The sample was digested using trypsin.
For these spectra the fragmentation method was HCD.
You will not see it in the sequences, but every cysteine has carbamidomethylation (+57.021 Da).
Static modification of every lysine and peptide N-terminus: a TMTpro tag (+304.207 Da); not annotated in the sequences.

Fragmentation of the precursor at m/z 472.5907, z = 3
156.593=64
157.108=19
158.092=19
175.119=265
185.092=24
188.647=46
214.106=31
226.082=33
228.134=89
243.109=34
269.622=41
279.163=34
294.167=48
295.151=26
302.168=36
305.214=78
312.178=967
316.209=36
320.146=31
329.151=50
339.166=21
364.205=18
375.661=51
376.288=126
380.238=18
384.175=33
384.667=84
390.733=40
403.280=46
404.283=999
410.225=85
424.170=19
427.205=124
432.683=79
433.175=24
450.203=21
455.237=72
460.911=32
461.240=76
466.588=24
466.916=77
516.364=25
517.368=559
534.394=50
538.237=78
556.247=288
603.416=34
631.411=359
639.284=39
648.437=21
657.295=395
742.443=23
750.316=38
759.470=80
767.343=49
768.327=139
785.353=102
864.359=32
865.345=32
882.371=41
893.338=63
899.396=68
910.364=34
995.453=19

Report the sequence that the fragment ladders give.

The precursor has m/z 472.5907 and charge 3+, which gives a neutral mass of 1414.750 Da.

The y series is read from the C-terminus and starts from water plus a proton (19.018):
y1 175.119: +156.101 = R
y2 312.178: +137.059 = H
y3 427.205: +115.027 = D
y4 556.247: +129.042 = E
y5 657.295: +101.048 = T
y6 785.353: +128.058 = Q
y7 899.396: +114.043 = N
Final y -> MH+: 516.36 = a gap, perhaps L/I + V, after taking off the terminal +304.21

b series, read from the N-terminus, beginning at a proton (1.007):
b1 404.283: +403.276 = V with the terminal +304.21
b2 517.368: +113.085 = L/I
b3 631.411: +114.043 = N
b4 759.470: +128.059 = Q

So the match is VLNQTEDHR, and its mass works out to 1414.749 Da. Telling L from I takes more than these masses.

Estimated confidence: 99%
Fragment ions: 175.119 y_1, 312.178 y_2, 156.593 y_2^2, 427.205 y_3, 214.106 y_3^2, 556.247 y_4, 657.295 y_5, 329.151 y_5^2, 785.353 y_6, 899.396 y_7, 450.203 y_7^2, 404.283 b_1, 517.368 b_2, 631.411 b_3, 759.470 b_4, 157.108 y_1-18, 158.092 y_1-17, 294.167 y_2-18, 295.151 y_2-17, 538.237 y_4-18, 269.622 y_4-18^2, 639.284 y_5-18, 320.146 y_5-18^2, 767.343 y_6-18, 768.327 y_6-17, 384.175 y_6-18^2, 384.667 y_6-17^2, 882.371 y_7-17, 995.453 y_8-17, 742.443 b_4-17, 376.288 a_1, 603.416 a_3, 466.588 precursor-18^3, 466.916 precursor-17^3, 228.134 internal-LN, 243.109 internal-NQ, 305.214 whole tag